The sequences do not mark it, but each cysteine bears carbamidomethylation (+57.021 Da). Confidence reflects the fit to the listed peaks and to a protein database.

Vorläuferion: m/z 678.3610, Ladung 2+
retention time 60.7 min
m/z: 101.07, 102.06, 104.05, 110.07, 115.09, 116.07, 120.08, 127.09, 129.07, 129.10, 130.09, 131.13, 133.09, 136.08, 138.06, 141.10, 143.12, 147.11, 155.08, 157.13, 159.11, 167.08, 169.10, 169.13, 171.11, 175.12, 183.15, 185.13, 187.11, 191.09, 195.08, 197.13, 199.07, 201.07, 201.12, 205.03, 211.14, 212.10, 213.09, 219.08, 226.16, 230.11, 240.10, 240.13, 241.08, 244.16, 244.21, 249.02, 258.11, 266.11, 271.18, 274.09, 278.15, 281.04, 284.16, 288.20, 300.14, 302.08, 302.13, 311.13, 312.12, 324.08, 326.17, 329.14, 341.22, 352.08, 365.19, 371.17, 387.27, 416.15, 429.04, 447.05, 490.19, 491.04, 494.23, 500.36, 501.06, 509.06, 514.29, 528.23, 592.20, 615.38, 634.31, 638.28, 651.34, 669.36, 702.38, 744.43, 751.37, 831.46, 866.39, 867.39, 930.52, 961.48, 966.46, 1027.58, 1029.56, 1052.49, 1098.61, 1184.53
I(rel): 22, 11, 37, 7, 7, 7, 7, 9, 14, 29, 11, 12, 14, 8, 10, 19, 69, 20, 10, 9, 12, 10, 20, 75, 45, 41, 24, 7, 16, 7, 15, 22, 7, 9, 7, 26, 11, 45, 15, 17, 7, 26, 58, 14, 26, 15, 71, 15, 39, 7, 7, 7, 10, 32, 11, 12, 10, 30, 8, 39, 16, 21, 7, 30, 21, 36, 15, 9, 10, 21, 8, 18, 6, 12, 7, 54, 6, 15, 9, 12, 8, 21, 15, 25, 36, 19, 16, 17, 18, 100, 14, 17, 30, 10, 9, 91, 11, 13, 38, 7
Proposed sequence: QEAPVSEDLVIR - secure, 99%
Molecular formula: C58H98N16O21
Mass error: -1.3 ppm
Share of listed intensity explained: 36%
Bonds covered: 10 of 11
Protein match: Torsin-1A-interacting protein 1 (TOR1AIP1, Q5JTV8)
Peak identities: 175.12 is y1; 288.20 is y2; 387.27 is y3; 500.36 is y4; 615.38 is y5; 744.43 is y6; 831.46 is y7; 930.52 is y8; 1027.58 is y9; 514.29 is y9++; 1098.61 is y10; 258.11 is b2; 329.14 is b3; 271.18 is y2-NH3; 240.10 is b2-H2O; 241.08 is b2-NH3; 311.13 is b3-H2O; 312.12 is b3-NH3; 101.07 is a1; 230.11 is a2; 669.36 is precursor-H2O++; 284.16 is internal PVS; 528.23 is internal PVSED; 102.06 is imm(E)

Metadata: Sample species: Homo sapiens. Sample details: material: primary macrophages; treatment: uninfected; time: 6 h; extract: phosphopeptide enrichment (iron affinity); method: Q Exactive positive DDA top10 HCD, 110 min gradient. MS/MS fragmentation: HCD.